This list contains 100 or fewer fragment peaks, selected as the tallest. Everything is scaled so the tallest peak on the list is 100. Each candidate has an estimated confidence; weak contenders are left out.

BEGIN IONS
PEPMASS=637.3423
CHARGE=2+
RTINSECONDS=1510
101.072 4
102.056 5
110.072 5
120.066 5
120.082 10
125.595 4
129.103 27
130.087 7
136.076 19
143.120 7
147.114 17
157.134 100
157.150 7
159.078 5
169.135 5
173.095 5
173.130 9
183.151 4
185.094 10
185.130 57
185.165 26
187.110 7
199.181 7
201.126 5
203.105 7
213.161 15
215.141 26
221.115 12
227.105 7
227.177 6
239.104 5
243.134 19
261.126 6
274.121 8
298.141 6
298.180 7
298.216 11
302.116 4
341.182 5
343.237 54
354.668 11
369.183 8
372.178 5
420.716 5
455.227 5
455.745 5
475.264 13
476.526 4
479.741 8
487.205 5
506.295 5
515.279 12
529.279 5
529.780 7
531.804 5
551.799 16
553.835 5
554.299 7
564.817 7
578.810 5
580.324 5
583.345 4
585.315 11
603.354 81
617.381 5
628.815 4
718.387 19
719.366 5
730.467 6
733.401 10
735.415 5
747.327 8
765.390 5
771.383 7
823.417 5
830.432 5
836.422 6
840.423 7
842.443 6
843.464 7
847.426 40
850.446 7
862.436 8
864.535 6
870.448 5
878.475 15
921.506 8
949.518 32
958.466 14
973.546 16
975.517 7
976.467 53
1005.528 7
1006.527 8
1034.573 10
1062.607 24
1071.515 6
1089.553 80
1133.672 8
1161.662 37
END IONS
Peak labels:
m/z 157.13: a2
m/z 603.35: y5
m/z 1089.55: y9
m/z 185.13: b2
m/z 343.24: y3
m/z 976.47: y8
m/z 847.43: y7
m/z 129.10: y1-H2O
m/z 215.14: int LE-CO
m/z 136.08: immonium Y
m/z 718.39: y6
m/z 243.13: int LE
m/z 147.11: y1
m/z 958.47: y8-H2O
m/z 298.22: b3
m/z 130.09: y1-NH3
m/z 199.18: int IL-CO
m/z 227.18: int IL
m/z 261.13: int PY
m/z 487.21: int LEED
m/z 372.18: int LEE
m/z 506.30: y4
m/z 102.06: immonium E
Ranked matches:
1. AILEEDPYPVK [very strong]
Mods: none | Molecular formula: C59H92N12O19 | Mass error: +7.7 ppm | Source protein: Thiosulfate reductase / polysulfide reductase chain A (SAMN02745219_00144, A0A1M6AHT1) | Location: 377-387 | Measured neutral mass: 1272.670 Da | Order taken from the database: A1-I2, P9-V10

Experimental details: Sample species: Desulfofundulus sp. TPOSR. Sample details: strain: TPOSR (DSM 110707); genome: GCF_011393055.1; material: cells; treatment: methanol (20 mM) as electron donor; time: mid-exponential phase. Proteins were subjected to digestion with trypsin. The fragmentation method was HCD, and the measurements were made on Orbitrap Exploris 480.